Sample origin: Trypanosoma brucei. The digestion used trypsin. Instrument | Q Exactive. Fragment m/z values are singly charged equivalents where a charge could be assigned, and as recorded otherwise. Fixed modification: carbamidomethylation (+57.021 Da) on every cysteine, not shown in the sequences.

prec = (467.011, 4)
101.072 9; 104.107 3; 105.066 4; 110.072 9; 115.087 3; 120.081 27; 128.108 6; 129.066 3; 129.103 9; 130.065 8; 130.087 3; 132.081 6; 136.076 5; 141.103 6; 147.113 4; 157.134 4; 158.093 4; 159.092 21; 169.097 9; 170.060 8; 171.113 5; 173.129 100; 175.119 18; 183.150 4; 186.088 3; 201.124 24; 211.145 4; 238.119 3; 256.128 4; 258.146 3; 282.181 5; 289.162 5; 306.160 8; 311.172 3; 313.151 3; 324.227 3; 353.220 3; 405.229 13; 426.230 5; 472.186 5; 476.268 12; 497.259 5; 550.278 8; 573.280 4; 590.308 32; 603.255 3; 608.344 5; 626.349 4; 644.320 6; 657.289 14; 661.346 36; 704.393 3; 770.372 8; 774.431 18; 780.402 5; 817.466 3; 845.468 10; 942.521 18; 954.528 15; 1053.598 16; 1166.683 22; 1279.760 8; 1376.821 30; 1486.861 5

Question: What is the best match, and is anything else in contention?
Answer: WSSQPLLVHIFERPR
Reliability: 99%

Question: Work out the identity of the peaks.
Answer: 101.072 Imm-Q, 110.072 Imm-H, 120.081 Imm-F, 158.093 y1-NH3, 159.092 Imm-W, 175.119 y1, 313.151 internal SQP, 324.227 internal PLL, 472.186 b4-NH3, 817.466 y6, 954.528 y7, 1053.598 y8, 1166.683 y9, 1279.760 y10, 1376.821 y11, 1486.861 y12-H2O